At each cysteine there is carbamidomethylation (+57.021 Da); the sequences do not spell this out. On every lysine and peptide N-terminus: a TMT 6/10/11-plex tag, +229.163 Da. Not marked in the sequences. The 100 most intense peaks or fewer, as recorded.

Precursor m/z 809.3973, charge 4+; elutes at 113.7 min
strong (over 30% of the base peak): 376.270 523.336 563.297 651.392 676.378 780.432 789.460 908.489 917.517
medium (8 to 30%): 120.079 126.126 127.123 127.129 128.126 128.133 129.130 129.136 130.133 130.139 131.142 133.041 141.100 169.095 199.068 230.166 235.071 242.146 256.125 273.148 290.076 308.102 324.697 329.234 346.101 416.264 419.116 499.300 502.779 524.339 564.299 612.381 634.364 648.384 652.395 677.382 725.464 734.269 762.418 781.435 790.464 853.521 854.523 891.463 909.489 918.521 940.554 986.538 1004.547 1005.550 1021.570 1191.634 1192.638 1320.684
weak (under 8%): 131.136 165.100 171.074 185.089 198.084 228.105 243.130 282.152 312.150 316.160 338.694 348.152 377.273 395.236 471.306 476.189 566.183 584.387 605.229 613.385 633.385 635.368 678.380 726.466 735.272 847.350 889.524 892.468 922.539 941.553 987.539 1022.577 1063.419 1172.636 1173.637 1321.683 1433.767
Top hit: VSM[+15.9949]ILQSPAFCEELESM[+15.9949]IQEQFK (prob. 99%)
PTMs: oxidation on M3 and oxidation on M17
Formula: C136[13C]8H230N30[15N]2O45S3
Theoretical neutral mass: 3233.6064 Da
Error: -14.3 ppm
Intensity explained: 92%
Bonds covered: 14 of 22
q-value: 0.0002
Source protein: Alpha-adducin (Add1, Q9QYC0)
Protein positions: 58-80
Species: Mus musculus
Neutral mass: 3233.560 Da
Order not shown by the fragments: P8-A9, F10-M17
Explained peaks:
immonium F 120.079
reporter ion 126.126
reporter ion 127.123
reporter ion 127.129
reporter ion 128.126
reporter ion 128.133
reporter ion 129.130
reporter ion 129.136
reporter ion 130.133
reporter ion 130.139
reporter ion 131.136
reporter ion 131.142
immonium C(cam) 133.041
PA-CO internal 141.100
PA internal 169.095
SP internal 185.089
cleaved tag 230.166
SM[+15.9949] internal 235.071
LQ internal 242.146
EL internal 243.130
SPA internal 256.125
CE internal 290.076
FC internal 308.102
PAF internal 316.160
b1 329.234
SM[+15.9949]I internal 348.152
y1 376.270
y1+i 377.273
b2 416.264
CEE internal 419.116
PAFC internal 476.189
b3-CH4SO 499.300
y6-NH3^2 502.779
y2 523.336
y2+i 524.339
b3 563.297
b3+i 564.299
FCEE internal 566.183
PAFCE internal 605.229
b4-CH4SO 612.381
b4-CH4SO+i 613.385
y3-H2O 633.385
y3-NH3 634.364
y3-NH3+i 635.368
a4 648.384
y3 651.392
y3+i 652.395
b4 676.378
b4+i 677.382
b4+2i 678.380
b5-CH4SO 725.464
b5-CH4SO+i 726.466
PAFCEE internal 734.269
PAFCEE internal+i 735.272
y4-H2O 762.418
y4 780.432
y4+i 781.435
b5 789.460
b5+i 790.464
b6-CH4SO 853.521
b6-CH4SO+i 854.523
a6 889.524
y5-NH3 891.463
y5-NH3+i 892.468
y5 908.489
y5+i 909.489
b6 917.517
b6+i 918.521
b7-CH4SO 940.554
b7-CH4SO+i 941.553
b7-H2O 986.538
b7-H2O+i 987.539
b7 1004.547
b7+i 1005.550
y6 1021.570
y6+i 1022.577
b9 1172.636
b9+i 1173.637
y8-CH4SO 1191.634
y8-CH4SO+i 1192.638
y9-CH4SO 1320.684
y9-CH4SO+i 1321.683
y10-CH4SO 1433.767

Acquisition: The origin of the sample is Mus musculus. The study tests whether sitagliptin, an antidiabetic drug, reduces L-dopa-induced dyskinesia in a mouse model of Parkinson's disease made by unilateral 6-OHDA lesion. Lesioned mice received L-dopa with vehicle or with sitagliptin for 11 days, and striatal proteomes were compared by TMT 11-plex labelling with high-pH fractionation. Conditions of this sample: run type: fraction series; material: striatum; mixed conditions: vehicle + L-dopa and sitagliptin + L-dopa; fraction: fraction 03. Cleavage enzyme: trypsin. Note that the data were acquired on Orbitrap Exploris 240 with HCD fragmentation.